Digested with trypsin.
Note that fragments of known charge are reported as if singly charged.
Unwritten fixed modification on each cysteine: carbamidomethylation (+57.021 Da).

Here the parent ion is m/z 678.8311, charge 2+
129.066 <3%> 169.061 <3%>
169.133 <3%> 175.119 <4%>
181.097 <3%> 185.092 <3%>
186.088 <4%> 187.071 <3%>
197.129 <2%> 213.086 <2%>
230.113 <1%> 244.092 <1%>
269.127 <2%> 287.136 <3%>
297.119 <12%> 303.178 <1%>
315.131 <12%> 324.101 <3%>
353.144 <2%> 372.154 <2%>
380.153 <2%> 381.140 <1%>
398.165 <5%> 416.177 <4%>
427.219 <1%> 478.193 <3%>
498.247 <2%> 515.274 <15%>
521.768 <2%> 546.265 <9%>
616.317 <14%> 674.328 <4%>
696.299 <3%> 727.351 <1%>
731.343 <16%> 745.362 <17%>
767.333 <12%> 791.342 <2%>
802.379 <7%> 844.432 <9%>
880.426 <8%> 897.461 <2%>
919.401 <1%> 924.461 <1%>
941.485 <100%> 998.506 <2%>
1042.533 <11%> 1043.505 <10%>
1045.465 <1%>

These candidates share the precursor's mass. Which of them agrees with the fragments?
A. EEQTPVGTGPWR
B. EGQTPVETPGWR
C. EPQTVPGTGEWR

(B)
Looking at matched b and y ions, we get 3 for A, 11 for B and 2 for C.

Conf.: 99%
Peak identities: b2-H2O at 169.061, internal PV-CO at 169.133, y1 at 175.119, internal GQ at 186.088, b2 at 187.071, internal PV at 197.129, internal QT at 230.113, a3 at 287.136, b3-H2O at 297.119, b3 at 315.131, b4-H2O at 398.165, b4 at 416.177, internal TPVE at 427.219, y4-NH3 at 498.247, y4 at 515.274, y9^2 at 521.768, y5 at 616.317, y6-H2O at 727.351, y6 at 745.362, y7 at 844.432, y8-NH3 at 924.461, y8 at 941.485, y9 at 1042.533